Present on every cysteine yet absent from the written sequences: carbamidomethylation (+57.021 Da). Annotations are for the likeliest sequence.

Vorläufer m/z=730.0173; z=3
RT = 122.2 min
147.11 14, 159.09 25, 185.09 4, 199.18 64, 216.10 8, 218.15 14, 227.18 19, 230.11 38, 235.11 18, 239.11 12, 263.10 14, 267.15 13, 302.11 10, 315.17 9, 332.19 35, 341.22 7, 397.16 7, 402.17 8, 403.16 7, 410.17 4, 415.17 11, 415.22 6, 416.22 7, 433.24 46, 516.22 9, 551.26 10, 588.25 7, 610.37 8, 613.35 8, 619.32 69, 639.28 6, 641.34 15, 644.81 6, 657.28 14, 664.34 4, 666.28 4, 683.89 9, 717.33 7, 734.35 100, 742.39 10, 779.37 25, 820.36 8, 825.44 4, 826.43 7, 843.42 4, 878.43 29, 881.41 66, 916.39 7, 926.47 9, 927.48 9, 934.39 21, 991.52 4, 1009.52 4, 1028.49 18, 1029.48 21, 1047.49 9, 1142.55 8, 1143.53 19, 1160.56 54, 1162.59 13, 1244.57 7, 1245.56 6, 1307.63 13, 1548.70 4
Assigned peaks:
| m/z | ion |
|---|---|
| 147.11 | y1 +K |
| 218.15 | y2 +A |
| 332.19 | y3 +N |
| 433.24 | y4 +T |
| 619.32 | y5 +W |
| 734.35 | y6 +D |
| 881.41 | y7 +F |
| 1028.49 | y8 +F |
| 227.18 | b2 +LL |
| 341.22 | b3 +N |
| 641.34 | b5 +YH |
| 742.39 | b6 +T |
| 1160.56 | b10 |
| 1307.63 | b11 +F |
| 315.17 | y3-NH3 |
| 416.22 | y4-NH3 |
| 926.47 | b8-H2O |
| 1142.55 | b10-H2O |
| 199.18 | a2 |
| 613.35 | a5 |
| 216.10 | internal-TN |
| 235.11 | internal-DF-CO |
| 239.11 | internal-HT |
| 263.10 | internal-DF |
| 302.11 | internal-DW |
| 402.17 | internal-YHT |
| 403.16 | internal-DWT |
| 410.17 | internal-DFF |
| 415.17 | internal-NYH |
| 516.22 | internal-NYHT |
| 159.09 | immonium W |
| 927.48 | b8-H2O isotope |
Candidate: LLNYHTTTTDFFDWTNAK
P(correct): 0.99
Modified residues: none; Formula: C101H142N24O31; Calculated mass: 2187.0273 Da; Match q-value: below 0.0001; Species: Bdellovibrio bacteriovorus; Measured neutral mass: 2187.030 Da

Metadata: Conditions of this sample: organism: Bdellovibrio bacteriovorus; material: cells; extract: whole cell extract; method: Q Exactive, HCD, 120 min gradient. Proteins were digested with trypsin. How were the ions fragmented? By HCD.